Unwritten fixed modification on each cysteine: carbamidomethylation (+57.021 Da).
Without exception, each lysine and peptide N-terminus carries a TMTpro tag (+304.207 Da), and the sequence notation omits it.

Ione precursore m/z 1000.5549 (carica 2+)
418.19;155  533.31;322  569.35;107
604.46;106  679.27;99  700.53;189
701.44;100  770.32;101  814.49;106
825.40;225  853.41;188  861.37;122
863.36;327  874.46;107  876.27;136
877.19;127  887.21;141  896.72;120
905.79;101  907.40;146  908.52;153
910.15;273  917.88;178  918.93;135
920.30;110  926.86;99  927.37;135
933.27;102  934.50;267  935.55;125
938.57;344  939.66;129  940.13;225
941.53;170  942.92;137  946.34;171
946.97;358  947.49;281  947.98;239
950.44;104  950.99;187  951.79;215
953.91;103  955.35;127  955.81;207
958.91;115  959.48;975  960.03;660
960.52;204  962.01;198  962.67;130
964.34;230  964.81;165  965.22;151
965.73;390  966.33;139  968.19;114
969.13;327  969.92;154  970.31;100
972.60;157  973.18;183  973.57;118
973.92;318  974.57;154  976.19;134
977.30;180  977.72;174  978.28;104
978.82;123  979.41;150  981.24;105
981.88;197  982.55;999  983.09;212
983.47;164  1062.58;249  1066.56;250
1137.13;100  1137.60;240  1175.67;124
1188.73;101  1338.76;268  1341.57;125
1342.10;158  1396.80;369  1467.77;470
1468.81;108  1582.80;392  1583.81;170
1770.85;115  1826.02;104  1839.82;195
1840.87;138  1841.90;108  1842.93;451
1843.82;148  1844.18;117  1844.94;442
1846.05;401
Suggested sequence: LDEYIQAYGLLLER - secure
Mods: only the fixed ones
Calculated mass: 1999.0951 Da
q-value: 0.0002
From protein: AAA+ ATPase domain-containing protein (KY5_5107c, A0A291QFB1)
Location: 1054-1067
Species: Streptomyces formicae
Precursor neutral mass: 1999.095 Da
Fragment annotation: 700.53 = y6; 863.36 = y7; 934.50 = y8; 1062.58 = y9; 1175.67 = y10; 1338.76 = y11; 1467.77 = y12; 1582.80 = y13; 418.19 = b1; 533.31 = b2; 825.40 = b4; 938.57 = b5; 1066.56 = b6; 1137.60 = b7; 1826.02 = b13; 701.44 = y6 13C; 935.55 = y8 13C; 939.66 = b5 13C; 1468.81 = y12 13C

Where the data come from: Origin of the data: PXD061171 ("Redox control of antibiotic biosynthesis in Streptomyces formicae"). Sample organism: Streptomyces formicae. Sample conditions: material: whole-cell biomass; medium: SFM agar; time: 5 days growth. The protease here was trypsin. The instrument was Orbitrap Eclipse, and the fragmentation method was CID. Low-resolution MS/MS; allow 0.5 m/z on fragment masses.